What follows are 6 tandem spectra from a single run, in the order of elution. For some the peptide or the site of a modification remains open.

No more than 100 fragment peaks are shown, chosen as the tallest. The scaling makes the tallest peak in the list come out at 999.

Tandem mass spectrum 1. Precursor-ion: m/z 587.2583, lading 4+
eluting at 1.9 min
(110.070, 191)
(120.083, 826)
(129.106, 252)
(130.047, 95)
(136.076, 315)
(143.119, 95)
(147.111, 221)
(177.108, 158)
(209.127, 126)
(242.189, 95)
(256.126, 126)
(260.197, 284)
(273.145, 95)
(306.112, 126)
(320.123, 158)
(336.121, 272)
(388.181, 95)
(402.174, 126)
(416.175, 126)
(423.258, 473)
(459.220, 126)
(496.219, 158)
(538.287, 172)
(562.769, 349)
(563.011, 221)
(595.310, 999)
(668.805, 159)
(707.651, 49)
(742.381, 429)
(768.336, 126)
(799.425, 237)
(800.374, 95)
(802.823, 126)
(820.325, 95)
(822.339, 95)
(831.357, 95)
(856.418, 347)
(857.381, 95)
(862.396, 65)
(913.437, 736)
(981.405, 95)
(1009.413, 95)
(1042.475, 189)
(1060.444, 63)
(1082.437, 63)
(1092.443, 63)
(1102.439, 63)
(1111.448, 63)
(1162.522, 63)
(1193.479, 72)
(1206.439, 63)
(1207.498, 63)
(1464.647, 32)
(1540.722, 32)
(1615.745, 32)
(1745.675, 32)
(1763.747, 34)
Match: KPSGGS(+79.97)HGGKDESEGGGFGDYLK
Posterior probability: 40%
Alternatives: KPS(+79.97)GGSHGGKDESEGGGFGDYLK (prob. 35%); KPSGGSHGGKDES(+79.97)EGGGFGDYLK (prob. 10%)
Assigned peaks (top candidate): y5 = 595.310, imm(F) = 120.083, y9 = 913.437, y3 = 423.258, y6 = 742.381, precursor-H3PO4++++ = 562.769, y8 = 856.418, imm(Y) = 136.076, y2 = 260.197, int GDY = 336.121, y1 = 147.111, imm(H) = 110.070, y10 = 1042.475, y4 = 538.287, int FGD = 320.123, b2-NH3 = 209.127, b17++ = 802.823, y15-H2O = 1540.722, y16 = 1615.745

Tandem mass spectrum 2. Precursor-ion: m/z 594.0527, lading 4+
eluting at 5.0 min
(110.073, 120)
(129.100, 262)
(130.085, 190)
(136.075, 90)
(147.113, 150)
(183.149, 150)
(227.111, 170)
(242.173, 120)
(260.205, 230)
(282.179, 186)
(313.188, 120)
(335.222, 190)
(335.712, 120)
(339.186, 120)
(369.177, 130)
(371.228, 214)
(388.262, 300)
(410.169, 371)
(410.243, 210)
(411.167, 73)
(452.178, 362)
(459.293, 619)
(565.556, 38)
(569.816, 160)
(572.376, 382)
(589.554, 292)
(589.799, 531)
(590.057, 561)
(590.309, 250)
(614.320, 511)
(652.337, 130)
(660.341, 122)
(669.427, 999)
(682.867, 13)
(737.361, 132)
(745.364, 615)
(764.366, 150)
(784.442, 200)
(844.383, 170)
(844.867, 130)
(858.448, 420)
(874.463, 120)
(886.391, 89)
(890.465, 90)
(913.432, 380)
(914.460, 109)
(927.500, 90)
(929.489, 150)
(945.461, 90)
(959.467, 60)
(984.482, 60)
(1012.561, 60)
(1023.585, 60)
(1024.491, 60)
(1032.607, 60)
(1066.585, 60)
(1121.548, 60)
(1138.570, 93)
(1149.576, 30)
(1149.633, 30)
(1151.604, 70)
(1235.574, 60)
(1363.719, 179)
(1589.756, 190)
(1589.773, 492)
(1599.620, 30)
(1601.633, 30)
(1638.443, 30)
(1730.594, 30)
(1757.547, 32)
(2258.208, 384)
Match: QDSRPKPVRDT(+79.97)TQDPLAQIK
Posterior probability: 40%
Alternatives: QDSRPKPVRDTT(+79.97)QDPLAQIK (prob. 35%); QDS(+79.97)RPKPVRDTTQDPLAQIK (prob. 15%)
Assigned peaks (top candidate): y6 = 669.427, y4 = 459.293, precursor-NH3++++ = 589.799, y5 = 572.376, y3 = 388.262, precursor-H2O++++ = 589.554, b10++ = 590.309, y3-NH3 = 371.228, int PLAQ = 410.243, y7 = 784.442, y1-NH3 = 130.085, y6++ = 335.222, b13 = 1589.756, int PLA = 282.179, b12-H3PO4 = 1363.719, b14-NH3++ = 844.383, y1 = 147.113, int LAQ = 313.188, b17-H2O++ = 984.482

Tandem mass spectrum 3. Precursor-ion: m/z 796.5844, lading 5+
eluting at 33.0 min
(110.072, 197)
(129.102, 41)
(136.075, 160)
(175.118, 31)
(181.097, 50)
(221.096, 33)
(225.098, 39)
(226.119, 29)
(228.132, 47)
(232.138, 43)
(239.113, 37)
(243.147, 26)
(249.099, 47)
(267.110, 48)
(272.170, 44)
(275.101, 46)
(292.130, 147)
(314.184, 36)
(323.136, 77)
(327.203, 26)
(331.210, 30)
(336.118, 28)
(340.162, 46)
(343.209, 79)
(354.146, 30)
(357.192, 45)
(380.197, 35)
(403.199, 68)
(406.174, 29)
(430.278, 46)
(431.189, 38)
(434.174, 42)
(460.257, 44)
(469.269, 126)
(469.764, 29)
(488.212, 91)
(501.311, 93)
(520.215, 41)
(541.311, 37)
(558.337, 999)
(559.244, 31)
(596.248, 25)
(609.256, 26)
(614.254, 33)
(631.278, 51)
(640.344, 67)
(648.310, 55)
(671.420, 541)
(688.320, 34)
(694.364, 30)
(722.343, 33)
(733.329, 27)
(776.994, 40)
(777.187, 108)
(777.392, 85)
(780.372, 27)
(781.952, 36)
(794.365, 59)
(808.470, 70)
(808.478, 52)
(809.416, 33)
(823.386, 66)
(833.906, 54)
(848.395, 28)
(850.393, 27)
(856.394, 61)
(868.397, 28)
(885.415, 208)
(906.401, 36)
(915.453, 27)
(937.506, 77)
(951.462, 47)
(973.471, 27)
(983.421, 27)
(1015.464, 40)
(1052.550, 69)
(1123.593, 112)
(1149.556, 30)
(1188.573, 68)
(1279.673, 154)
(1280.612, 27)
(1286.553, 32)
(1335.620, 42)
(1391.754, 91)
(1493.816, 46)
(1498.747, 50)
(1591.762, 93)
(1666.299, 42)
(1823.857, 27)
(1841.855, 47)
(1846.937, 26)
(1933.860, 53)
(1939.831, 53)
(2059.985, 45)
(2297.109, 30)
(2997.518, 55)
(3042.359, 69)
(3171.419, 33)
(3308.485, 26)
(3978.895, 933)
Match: YQNNKPGT(+79.97)PVRSPANNDAQESHTIGVADEHIGAVVGR
Posterior probability: 90%
Alternatives: YQNNKPGTPVRS(+79.97)PANNDAQESHTIGVADEHIGAVVGR (prob. 5%)
Precursor error: +2.2 ppm | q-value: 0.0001
Assigned peaks (top candidate): y6 = 558.337, precursor = 3978.895, y7 = 671.420, b8-H3PO4 = 885.415, imm(H) = 110.072, imm(Y) = 136.075, y13 = 1279.673, b2 = 292.130, y9++ = 469.269, y11 = 1123.593, y5 = 501.311, int VRS = 343.209, y9 = 937.506, y10 = 1052.550, b28 = 3042.359, y13++ = 640.344, b5 = 648.310, b17 = 1933.860, y8 = 808.478, b5-NH3 = 631.278, y29++ = 1498.747, int EH = 267.110, int EH-H2O = 249.099, y15 = 1493.816, y4 = 430.278, b2-NH3 = 275.101, y9-H2O++ = 460.257, y2 = 232.138, b11 = 1335.620, y32++ = 1666.299, b4 = 520.215, precursor-H3PO4^5 = 776.994, int SH = 225.098, int HT = 239.113, y6-NH3 = 541.311, y3-NH3 = 314.184, int PGT(+79.97)PVR = 688.320, b29 = 3171.419, y1 = 175.118, y3 = 331.210, b3 = 406.174, y18-NH3++ = 915.453, int NK = 243.147, int GAVV = 327.203, b30 = 3308.485, y18 = 1846.937

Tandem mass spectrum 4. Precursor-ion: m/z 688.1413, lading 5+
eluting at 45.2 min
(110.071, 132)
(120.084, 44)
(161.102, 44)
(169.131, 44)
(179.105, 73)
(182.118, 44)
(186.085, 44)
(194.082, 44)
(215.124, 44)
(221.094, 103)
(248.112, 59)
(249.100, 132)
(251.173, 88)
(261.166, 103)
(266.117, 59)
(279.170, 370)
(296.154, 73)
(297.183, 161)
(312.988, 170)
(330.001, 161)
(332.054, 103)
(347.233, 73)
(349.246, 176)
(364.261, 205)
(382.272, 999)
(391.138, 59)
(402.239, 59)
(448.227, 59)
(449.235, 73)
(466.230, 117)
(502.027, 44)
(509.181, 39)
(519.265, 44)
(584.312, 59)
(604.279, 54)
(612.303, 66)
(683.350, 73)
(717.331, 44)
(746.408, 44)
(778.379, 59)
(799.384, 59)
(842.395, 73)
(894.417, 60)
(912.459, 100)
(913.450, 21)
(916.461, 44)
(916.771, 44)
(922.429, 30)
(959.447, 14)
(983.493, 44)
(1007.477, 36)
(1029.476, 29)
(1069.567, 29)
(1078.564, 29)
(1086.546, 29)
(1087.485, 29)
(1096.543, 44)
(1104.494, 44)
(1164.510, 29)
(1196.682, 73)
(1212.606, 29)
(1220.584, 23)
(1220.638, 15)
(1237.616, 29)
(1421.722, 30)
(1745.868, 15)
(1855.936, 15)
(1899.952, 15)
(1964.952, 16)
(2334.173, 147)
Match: QHLSPQGGGGGQPPVPRS(+79.97)PTPLDLAAASAYHHR
Posterior probability: 55%
Alternatives: QHLSPQGGGGGQPPVPRSPT(+79.97)PLDLAAASAYHHR (prob. 20%); QHLS(+79.97)PQGGGGGQPPVPRSPTPLDLAAASAYHHR (prob. 15%)
Assigned peaks (top candidate): imm(H) = 110.071, b2-NH3 = 249.100, y8 = 912.459, y3 = 449.235, y5 = 683.350, y4 = 612.303, y8-H2O = 894.417, y21+++ = 778.379, b2-H2O = 248.112, b4-H2O = 448.227, y9 = 983.493, y10 = 1096.543, y13 = 1421.722, y20-H3PO4++ = 1069.567, y10-H2O = 1078.564, b12-NH3 = 1087.485, b11-NH3 = 959.447

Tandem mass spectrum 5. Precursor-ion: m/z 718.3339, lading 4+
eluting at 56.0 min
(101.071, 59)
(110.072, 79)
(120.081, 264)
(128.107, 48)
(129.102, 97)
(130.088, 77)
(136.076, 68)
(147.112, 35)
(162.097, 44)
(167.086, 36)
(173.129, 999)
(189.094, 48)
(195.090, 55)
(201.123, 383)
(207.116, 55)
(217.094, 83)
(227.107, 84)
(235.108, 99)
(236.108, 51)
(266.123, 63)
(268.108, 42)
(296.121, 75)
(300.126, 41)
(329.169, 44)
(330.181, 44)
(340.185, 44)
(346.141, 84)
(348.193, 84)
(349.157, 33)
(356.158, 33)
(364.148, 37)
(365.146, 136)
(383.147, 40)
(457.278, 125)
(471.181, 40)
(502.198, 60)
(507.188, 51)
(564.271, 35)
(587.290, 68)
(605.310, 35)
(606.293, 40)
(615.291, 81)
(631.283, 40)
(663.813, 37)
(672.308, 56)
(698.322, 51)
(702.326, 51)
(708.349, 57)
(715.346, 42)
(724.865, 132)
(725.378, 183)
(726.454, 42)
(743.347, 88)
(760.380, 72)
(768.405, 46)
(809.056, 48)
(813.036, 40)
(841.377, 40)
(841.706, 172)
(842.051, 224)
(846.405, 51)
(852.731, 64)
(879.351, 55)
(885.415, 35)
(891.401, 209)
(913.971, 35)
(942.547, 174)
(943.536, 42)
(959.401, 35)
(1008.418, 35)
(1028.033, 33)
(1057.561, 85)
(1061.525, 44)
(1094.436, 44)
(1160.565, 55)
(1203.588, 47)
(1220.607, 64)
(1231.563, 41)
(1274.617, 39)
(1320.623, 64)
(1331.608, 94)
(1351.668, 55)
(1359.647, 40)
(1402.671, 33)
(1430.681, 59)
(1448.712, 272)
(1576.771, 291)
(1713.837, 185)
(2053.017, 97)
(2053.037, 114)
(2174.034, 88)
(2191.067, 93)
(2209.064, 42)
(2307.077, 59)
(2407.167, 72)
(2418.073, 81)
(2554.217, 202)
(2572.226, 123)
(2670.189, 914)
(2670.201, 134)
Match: TVFSESS(+79.97)PELHGAPMYDSERIPAAAK
Posterior probability: 95%
Precursor error: +2.5 ppm
Assigned peaks: a2 = 173.129, y24 = 2670.189, b2 = 201.123, y15 = 1576.771, y13 = 1448.712, imm(F) = 120.081, y16 = 1713.837, y9 = 942.547, y23+++ = 841.706, y13++ = 724.865, y5 = 457.278, y24-H3PO4 = 2572.226, int FS = 235.108, y19 = 2053.017, y1-H2O = 129.102, y10 = 1057.561, b3 = 348.193, int FSE-H2O = 346.141, y22-H2O = 2418.073, imm(H) = 110.072, y1-NH3 = 130.088, y14++ = 760.380, imm(Y) = 136.076, y11 = 1220.607, int HGA = 266.123, y21 = 2307.077, y12 = 1351.668, int S(+79.97)PEL = 507.188, y11-NH3 = 1203.588, b3-H2O = 330.181, int PEL = 340.185, y20-H3PO4++ = 1061.525, y7 = 726.454, y21-H3PO4 = 2209.064, int FSE = 364.148, y1 = 147.112, b5 = 564.271, y17++ = 913.971, b18++ = 1008.418

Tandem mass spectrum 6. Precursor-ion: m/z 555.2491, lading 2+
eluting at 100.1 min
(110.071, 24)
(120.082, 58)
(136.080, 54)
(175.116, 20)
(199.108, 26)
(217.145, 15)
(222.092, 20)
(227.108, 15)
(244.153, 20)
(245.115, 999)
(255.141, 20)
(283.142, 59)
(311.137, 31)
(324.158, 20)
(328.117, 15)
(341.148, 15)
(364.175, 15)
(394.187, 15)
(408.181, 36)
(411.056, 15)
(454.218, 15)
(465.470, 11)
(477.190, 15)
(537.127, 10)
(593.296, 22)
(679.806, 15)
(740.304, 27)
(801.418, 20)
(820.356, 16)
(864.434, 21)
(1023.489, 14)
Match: no reliable match

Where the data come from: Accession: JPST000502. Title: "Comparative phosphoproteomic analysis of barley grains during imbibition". The enzyme used for digestion was trypsin. Instrument used: TripleTOF 5600.